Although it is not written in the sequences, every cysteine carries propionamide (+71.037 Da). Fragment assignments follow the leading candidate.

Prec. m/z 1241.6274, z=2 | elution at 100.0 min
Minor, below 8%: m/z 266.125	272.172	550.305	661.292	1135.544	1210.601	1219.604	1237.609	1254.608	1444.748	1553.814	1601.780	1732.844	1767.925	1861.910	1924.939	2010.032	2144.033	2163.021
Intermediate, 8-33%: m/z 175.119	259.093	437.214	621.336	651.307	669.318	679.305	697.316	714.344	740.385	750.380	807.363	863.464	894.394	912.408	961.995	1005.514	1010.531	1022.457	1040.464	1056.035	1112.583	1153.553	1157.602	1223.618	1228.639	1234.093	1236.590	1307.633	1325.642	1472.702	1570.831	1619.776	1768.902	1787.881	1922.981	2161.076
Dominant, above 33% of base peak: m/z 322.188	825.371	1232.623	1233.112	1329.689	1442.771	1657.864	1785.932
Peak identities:
175.119,y(1)
322.188,y(2)
437.214,y(3)
550.305,y(4)
621.336,y(5)
750.380,y(6)
863.464,y(7)
1010.531,y(8)
1157.602,y(9)
1228.639,y(10)
1329.689,y(11)
1442.771,y(12)
1570.831,y(13)
1657.864,y(14)
1785.932,y(15)
1922.981,y(16)
961.995,y(16)++
2010.032,y(17)
1005.514,y(17)++
1056.035,y(18)++
1112.583,y(19)++
259.093,b(2)
697.316,b(6)
825.371,b(7)
912.408,b(8)
1040.464,b(9)
1153.553,b(10)
1254.608,b(11)
1325.642,b(12)
1472.702,b(13)
1619.776,b(14)
1732.844,b(15)
1861.910,b(16)
1553.814,y(13)-NH3
1767.925,y(15)-H2O
1768.902,y(15)-NH3
679.305,b(6)-H2O
807.363,b(7)-H2O
894.394,b(8)-H2O
1022.457,b(9)-H2O
1135.544,b(10)-H2O
1236.590,b(11)-H2O
1307.633,b(12)-H2O
2144.033,b(19)-NH3
669.318,a(6)
1232.623,precursor-H2O++
1233.112,precursor-NH3++
266.125,internal HQ
Sequence: EELTSHQSQLTAFFLEALDFR
How sure: 99%
PTMs: none; Formula: C112H168N28O36; Calculated monoisotopic mass: 2481.2176 Da; From protein: HEAT repeat-containing protein 1 (HEATR1, Q9H583); Protein positions: 1858-1878; Species: Homo sapiens; Observed mass: 2481.240 Da

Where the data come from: The sample derives from Homo sapiens. Conditions of this sample: material: anti-Flag immunoprecipitate from whole-cell lysate; extract: Flag affinity pull-down, SDS-PAGE gel bands. Protein cleavage by trypsin. How were the spectra acquired? On Q Exactive HF, using HCD.